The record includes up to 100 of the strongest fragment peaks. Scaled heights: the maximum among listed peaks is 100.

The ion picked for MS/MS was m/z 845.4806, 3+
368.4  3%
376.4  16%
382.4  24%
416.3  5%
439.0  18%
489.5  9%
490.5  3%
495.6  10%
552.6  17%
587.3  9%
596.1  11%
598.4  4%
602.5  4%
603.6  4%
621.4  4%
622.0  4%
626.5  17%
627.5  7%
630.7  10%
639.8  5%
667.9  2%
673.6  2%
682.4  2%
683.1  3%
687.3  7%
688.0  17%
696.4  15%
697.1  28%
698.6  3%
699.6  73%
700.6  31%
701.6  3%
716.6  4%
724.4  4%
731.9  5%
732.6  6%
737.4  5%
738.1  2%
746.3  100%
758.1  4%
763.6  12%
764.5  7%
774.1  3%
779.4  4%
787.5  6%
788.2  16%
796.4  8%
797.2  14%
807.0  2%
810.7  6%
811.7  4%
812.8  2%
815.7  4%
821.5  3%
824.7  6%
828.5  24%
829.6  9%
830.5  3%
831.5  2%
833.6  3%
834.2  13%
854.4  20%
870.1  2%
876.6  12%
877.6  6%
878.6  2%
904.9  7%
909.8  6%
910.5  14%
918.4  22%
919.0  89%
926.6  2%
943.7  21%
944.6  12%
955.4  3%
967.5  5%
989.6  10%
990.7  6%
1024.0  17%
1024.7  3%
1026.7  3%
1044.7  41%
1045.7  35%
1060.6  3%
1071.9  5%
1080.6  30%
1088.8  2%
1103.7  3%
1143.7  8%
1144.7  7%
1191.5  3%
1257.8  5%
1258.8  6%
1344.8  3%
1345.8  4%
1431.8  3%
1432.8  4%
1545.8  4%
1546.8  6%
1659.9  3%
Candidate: [TMT6plex]-GEPLHIINSSNVTDEPLLK[TMT6plex] [confident, 99%]
Modifications: a TMT 6/10/11-plex tag on the N-terminus and a TMT 6/10/11-plex tag on K19
Chemical formula: C107[13C]8H190N26[15N]2O35
Calculated monoisotopic mass: 2533.4157 Da
Error: +1.7 ppm
Share of listed intensity explained: 54%
Bond coverage: 16 of 18
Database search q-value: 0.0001
Stretches of unproven order: G1-E2, P3-L4
Peak assignments: 376.4 (y1+); 382.4 (b5++); 416.3 (b2+); 439.0 (b6++); 489.5 (y2+); 490.5 (y2+ 13C); 495.6 (b7++); 552.6 (b8++); 596.1 (b9++); 602.5 (y3+); 626.5 (b4+); 627.5 (b4+ 13C); 630.7 (b10-H2O++); 696.4 (b11++); 699.6 (y4+); 700.6 (y4+ 13C); 716.6 (y11++); 746.3 (b12++); 763.6 (b5+); 796.4 (b13++); 810.7 (y5-H2O+); 854.4 (b14++); 876.6 (b6+); 877.6 (b6+ 13C); 918.4 (b15++); 926.6 (y6-NH3+); 943.7 (y6+); 944.6 (y6+ 13C); 989.6 (b7+); 990.7 (b7+ 13C); 1024.0 (b17++); 1026.7 (y7-H2O+); 1044.7 (y7+); 1103.7 (b8+); 1143.7 (y8+); 1257.8 (y9+); 1344.8 (y10+); 1431.8 (y11+)

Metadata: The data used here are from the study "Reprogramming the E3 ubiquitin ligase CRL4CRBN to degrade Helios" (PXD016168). The sample analysed here came from Homo sapiens. Recorded for this sample: run type: fraction series; strain: Jurkat; material: cells; health: T-cell acute lymphoblastic leukemia cell line; time: 4 hours; tmt channels: vehicle (DMSO) x3, ALV1 1 µM, ALV2 1 µM; fraction: 8. Proteins were proteolysed with trypsin. Setup: Orbitrap Fusion Lumos, CID. MS2 resolution: low (0.5 m/z tolerance).